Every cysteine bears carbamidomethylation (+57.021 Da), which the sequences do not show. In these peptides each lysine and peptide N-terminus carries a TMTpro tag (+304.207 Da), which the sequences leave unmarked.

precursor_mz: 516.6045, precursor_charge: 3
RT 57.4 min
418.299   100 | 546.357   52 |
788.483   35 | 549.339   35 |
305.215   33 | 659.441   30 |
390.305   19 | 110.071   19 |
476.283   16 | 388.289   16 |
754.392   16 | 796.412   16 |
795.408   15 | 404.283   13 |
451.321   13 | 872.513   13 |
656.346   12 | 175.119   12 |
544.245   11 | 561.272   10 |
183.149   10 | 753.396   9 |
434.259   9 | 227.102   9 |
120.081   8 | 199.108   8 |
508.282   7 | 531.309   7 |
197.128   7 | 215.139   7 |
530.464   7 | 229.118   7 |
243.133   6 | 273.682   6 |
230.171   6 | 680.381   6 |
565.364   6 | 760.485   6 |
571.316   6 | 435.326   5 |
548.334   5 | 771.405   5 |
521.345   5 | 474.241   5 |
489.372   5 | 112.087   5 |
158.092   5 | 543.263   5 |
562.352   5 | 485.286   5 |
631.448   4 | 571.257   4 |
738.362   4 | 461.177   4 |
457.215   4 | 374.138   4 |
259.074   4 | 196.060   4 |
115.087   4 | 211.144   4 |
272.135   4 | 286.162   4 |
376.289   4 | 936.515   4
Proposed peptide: no peptide assigned
Precursor neutral mass: 1546.792 Da

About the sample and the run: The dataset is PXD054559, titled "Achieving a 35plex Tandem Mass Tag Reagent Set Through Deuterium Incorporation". The specimen is from Homo sapiens. Recorded for this sample: material: cells. Proteins were proteolysed with trypsin. Spectra were acquired by HCD fragmentation.